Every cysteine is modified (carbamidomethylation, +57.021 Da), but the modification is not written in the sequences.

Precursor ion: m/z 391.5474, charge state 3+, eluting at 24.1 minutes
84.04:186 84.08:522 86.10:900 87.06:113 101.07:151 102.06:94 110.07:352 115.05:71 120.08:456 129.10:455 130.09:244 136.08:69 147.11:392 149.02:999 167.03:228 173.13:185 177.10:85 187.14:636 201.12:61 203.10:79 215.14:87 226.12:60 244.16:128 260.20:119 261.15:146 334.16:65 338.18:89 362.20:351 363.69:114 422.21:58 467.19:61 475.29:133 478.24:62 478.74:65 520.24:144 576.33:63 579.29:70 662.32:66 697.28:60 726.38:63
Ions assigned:
y1 +K: 147.11
y2 +N: 261.15
y3 +T: 362.20
y4 +I: 475.29
y5 +T: 576.33
b2 +SL: 201.12
b3 +H: 338.18
y1-H2O: 129.10
y1-NH3: 130.09
b5-H2O: 478.24
b6-H2O: 579.29
a2: 173.13
immonium K-NH3: 84.08
immonium L/I: 86.10
immonium N: 87.06
immonium H: 110.07
Likeliest peptide: SLHSATTITNK (99%)
PTMs: none
Elemental formula: C49H85N15O18
Precursor mass error: +0.6 ppm
Explained intensity: 50%
Bond coverage: 7 of 10
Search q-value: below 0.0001

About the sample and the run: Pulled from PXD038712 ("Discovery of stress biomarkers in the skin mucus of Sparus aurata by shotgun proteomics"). Sample: Sparus aurata. Sample conditions: material: skin mucus; treatment: hypoxia. The peptides result from digestion with trypsin. Source instrument: Q Exactive.